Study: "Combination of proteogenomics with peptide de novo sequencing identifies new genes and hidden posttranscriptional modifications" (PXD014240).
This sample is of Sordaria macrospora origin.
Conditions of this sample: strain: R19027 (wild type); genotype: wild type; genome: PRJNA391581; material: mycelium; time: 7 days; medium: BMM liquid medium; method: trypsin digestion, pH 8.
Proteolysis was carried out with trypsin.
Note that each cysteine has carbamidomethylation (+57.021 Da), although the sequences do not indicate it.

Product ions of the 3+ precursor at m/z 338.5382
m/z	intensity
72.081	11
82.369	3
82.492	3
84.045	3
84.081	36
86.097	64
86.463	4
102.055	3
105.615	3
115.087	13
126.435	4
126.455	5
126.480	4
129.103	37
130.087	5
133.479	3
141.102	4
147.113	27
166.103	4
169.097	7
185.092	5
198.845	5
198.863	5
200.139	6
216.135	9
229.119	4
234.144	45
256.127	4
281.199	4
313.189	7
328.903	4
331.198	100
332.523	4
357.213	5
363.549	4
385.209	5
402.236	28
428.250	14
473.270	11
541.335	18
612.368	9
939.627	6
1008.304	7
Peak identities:
147.11	y1 +K
234.14	y2 +S
331.20	y3 +P
166.10	y3++
402.24	y4 +A
473.27	y5 +A
200.14	b2 +AK
428.25	b4 +VE
541.34	b5 +L
612.37	b6 +A
129.10	y1-H2O
130.09	y1-NH3
216.14	y2-H2O
313.19	y3-H2O
385.21	y4-NH3
281.20	b3-H2O
141.10	b3-H2O++
169.10	internal AP
185.09	internal PS
229.12	internal VE
256.13	internal APS
357.21	internal KVE
72.08	imm(V)
84.05	imm(E-H2O)
84.08	imm(K-NH3)
86.10	imm(L/I)
102.06	imm(E)
Hits:
1. AKVELAAPSK | 0.99
Modifications: none
Chemical formula: C45H80N12O14
Precursor error: +1.1 ppm
Matched intensity: 86%
Bond coverage: 7 of 9
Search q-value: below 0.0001
Protein match: Nuclear segregation protein (SMACR_01685, A0A8S9A1Y0)
Residues: 47-56
Species: Sordaria macrospora
Observed mass: 1012.593 Da
Order taken from the database: A1-K2, V3-E4